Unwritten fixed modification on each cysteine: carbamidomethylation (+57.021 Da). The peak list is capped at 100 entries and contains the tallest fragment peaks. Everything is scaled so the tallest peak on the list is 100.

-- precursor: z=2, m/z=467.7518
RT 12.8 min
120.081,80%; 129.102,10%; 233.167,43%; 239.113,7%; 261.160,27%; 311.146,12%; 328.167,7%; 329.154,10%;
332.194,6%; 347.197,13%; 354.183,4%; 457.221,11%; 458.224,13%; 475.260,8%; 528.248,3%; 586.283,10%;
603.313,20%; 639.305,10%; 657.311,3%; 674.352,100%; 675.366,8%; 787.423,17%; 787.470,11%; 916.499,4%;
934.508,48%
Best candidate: FLAQQAEK - 99%
Chemical formula: C42H67N11O13
Calculated mass: 933.4920 Da
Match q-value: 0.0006
Precursor neutral mass: 933.489 Da
Ion assignments:
674.352	y6
120.081	immonium F
934.508	precursor
233.167	a2
261.160	b2
603.313	y5
787.423	y7
458.224	y4-NH3
347.197	y3
129.102	y1-H2O
586.283	y5-NH3
475.260	y4
332.194	b3
657.311	y6-NH3

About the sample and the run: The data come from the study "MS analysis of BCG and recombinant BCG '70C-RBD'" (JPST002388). Sample conditions: organism: Mycobacterium bovis BCG; medium: Sauton medium; extract: SDS-PAGE gel band, in-gel trypsin digest. The digesting enzyme was trypsin. The data come from TripleTOF 5600.